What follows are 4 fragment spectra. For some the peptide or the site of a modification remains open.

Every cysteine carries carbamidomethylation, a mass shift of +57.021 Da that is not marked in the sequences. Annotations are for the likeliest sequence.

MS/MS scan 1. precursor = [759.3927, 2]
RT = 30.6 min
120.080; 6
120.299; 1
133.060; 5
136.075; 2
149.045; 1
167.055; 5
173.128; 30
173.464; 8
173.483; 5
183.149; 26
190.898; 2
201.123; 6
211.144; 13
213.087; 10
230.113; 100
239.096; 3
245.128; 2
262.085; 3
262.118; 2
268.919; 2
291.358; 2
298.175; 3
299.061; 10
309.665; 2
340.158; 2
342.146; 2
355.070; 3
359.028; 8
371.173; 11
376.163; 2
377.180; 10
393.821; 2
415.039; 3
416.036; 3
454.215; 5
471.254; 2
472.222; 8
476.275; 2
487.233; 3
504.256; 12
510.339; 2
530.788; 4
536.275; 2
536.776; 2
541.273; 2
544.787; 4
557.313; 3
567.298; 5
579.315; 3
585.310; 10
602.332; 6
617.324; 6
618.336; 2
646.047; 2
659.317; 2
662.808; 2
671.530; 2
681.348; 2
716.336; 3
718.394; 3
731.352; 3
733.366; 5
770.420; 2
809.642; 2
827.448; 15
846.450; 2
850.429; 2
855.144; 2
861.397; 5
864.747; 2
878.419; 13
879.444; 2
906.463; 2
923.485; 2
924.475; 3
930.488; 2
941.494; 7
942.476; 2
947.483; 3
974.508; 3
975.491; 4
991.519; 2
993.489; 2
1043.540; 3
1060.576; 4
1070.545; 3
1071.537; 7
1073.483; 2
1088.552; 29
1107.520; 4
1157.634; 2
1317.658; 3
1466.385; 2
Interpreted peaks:
- y1, 133.06
- y2, 230.11
- y3, 377.18
- y5, 733.37
- y6, 846.45
- y7, 947.48
- y8, 1107.52
- y10, 1317.66
- b2, 201.12
- b3, 298.18
- y2-NH3, 213.09
- y5-NH3, 716.34
- a2, 173.13
- int PIC, 371.17
- int PICT, 472.22
- int K[GG]NF, 504.26
- F immonium, 120.08
Peptide: SIPICTLK[GG]NFPN
Assignment confidence: near certain
Lower-ranked matches: none
Calculated monoisotopic mass: 1516.7708 Da

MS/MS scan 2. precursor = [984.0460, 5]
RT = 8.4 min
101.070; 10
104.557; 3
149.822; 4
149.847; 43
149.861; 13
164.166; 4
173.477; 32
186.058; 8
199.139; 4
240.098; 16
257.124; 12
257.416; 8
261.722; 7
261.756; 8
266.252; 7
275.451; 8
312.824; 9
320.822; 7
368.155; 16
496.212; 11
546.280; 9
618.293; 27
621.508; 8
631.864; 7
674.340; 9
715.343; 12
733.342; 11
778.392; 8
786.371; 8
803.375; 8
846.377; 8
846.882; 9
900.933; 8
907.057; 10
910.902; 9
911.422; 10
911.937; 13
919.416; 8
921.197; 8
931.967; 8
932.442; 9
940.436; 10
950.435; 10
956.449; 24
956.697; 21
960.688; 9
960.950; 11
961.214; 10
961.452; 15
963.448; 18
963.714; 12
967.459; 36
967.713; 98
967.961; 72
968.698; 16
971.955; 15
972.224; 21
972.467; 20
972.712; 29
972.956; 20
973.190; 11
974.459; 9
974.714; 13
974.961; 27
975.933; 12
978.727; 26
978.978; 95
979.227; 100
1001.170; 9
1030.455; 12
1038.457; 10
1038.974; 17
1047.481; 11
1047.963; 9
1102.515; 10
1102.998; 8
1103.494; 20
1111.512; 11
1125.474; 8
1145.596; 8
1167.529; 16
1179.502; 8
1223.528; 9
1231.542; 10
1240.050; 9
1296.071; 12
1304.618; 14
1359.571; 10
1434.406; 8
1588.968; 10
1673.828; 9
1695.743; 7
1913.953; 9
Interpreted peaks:
- y4, 546.28
- y5, 674.34
- y6, 803.38
- y7, 940.44
- y14^2, 919.42
- y16^2, 1047.48
- y17^2, 1111.51
- y19^2, 1240.05
- b5, 618.29
- b6, 715.34
- y13-H2O^2, 846.38
- y13-NH3^2, 846.88
- y14-NH3^2, 910.90
- y15-H2O^2, 974.46
- y16-H2O^2, 1038.46
- y16-NH3^2, 1038.97
- y17-H2O^2, 1102.52
- y17-NH3^2, 1103.00
- y19-NH3^2, 1231.54
- Q immonium, 101.07
- y15-H2O^2 13C, 974.96
- y17-NH3^2 13C, 1103.49
Peptide: SKECLPPK[GG]EENSGPEQQQQQEQQQQQQQQQEQHEQHSFR at M+1
Assignment confidence: toss-up
Lower-ranked matches: SKECLPPK[GG]EEN[Deamidated]SGPEQQQQQEQQQQQQQQQEQHEQHSFR, long shot

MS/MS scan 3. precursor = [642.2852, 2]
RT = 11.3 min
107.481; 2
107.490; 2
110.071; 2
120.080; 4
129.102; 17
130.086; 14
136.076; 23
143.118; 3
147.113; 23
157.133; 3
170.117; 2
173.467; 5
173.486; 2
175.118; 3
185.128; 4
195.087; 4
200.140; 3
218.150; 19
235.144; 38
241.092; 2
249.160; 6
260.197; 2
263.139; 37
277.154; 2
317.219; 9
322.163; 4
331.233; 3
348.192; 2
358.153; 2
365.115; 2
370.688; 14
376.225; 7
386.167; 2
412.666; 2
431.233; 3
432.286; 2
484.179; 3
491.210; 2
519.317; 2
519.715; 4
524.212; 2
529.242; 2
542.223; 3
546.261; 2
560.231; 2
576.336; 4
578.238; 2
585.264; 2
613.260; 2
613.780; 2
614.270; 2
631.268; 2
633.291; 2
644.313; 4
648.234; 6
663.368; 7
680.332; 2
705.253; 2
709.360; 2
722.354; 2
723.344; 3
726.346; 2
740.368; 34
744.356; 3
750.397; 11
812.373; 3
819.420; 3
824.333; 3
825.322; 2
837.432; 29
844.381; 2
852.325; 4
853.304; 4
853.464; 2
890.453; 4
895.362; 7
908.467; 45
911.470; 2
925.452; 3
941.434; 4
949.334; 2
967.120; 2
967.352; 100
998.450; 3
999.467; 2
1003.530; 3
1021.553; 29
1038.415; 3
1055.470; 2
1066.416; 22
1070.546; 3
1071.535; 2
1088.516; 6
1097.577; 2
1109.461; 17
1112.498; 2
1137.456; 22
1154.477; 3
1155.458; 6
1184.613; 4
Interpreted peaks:
- y1, 147.11
- y2, 218.15
- y3, 317.22
- y8, 844.38
- y9, 941.43
- y10, 998.45
- y11, 1055.47
- y12, 1112.50
- y13^2, 585.26
- y14^2, 613.78
- b9, 648.23
- b10, 705.25
- b11, 852.33
- b12, 967.35
- b13, 1066.42
- b14, 1137.46
- y1-H2O, 129.10
- y1-NH3, 130.09
- y2-H2O, 200.14
- b12-H2O, 949.33
- a11, 824.33
- a14, 1109.46
- F immonium, 120.08
Peptide: GGGGGGPGEGFDVAK with a sodium ion in place of a proton (+21.982 Da); the site is not settled
Assignment confidence: very likely
Lower-ranked matches: none
Protein: Developmentally-regulated GTP-binding protein 1 (Drg1, P32233)
Taxon: Mus musculus

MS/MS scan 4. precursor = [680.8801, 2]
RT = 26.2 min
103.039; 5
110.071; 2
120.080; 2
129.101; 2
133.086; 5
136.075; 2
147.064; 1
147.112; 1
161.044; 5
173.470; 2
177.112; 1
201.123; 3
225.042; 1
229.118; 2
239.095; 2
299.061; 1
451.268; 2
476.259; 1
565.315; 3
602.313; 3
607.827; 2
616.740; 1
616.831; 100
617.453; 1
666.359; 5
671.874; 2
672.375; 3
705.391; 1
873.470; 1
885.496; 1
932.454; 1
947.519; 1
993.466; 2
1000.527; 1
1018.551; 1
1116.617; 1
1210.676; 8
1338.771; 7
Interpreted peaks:
- y1, 147.11
- y5, 705.39
- y7, 947.52
- y8, 1018.55
- b2, 229.12
- y1-H2O, 129.10
- y8-H2O, 1000.53
- a2, 201.12
- precursor-NH3^2, 671.87
- precursor-NH3^2 13C, 672.38
Peptide: DILAELTK[GG]SQK at M+1
Assignment confidence: very likely
Lower-ranked matches: none
Calculated monoisotopic mass: 1358.7405 Da
Protein: E3 ubiquitin-protein ligase RNF123 (Rnf123, Q5XPI3)
Taxon: Mus musculus

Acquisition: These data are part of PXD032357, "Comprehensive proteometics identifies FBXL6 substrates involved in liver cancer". Species of origin: Mus musculus. Digested with trypsin. These are HCD spectra acquired on Orbitrap Fusion.